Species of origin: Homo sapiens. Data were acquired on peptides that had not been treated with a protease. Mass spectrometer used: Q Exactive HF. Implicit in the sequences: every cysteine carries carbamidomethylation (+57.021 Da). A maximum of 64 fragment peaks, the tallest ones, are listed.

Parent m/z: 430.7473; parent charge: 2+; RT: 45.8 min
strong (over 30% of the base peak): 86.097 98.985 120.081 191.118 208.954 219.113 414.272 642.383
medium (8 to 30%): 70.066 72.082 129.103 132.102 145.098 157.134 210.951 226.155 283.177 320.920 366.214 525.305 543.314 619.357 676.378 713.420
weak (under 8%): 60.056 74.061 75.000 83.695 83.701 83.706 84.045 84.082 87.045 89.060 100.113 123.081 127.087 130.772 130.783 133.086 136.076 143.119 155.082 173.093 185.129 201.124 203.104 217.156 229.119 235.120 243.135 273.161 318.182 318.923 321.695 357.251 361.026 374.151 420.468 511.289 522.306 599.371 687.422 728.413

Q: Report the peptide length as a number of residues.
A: A total of 8 residues.

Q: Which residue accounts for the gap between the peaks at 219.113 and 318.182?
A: The step is 99.069; valine (V) has residue mass 99.068 and matches it.

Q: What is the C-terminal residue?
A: It is leucine or isoleucine (L/I).

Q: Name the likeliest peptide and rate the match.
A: FAVEGPKL (confidence 99%)

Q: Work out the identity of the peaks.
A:
132.102,y1+
357.251,y3+
414.272,y4+
543.314,y5+
642.383,y6+
321.695,y6++
713.420,y7+
219.113,b2+
318.182,b3+
525.305,y5-H2O+
191.118,a2+
127.087,internal GP-CO
155.082,internal GP
201.124,internal VE-CO
226.155,internal PK
229.119,internal VE
283.177,internal GPK
70.066,imm. P
72.082,imm. V
84.045,imm. E-H2O
84.082,imm. K-NH3
86.097,imm. L/I
120.081,imm. F

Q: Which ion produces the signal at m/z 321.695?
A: The peak at m/z 321.695 is the ion y6++, which here means the last 6 residues (VEGPKL), charge 2+.

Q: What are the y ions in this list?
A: y1, y3, y4, y5, y6 and y7.

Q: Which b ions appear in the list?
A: b2 and b3.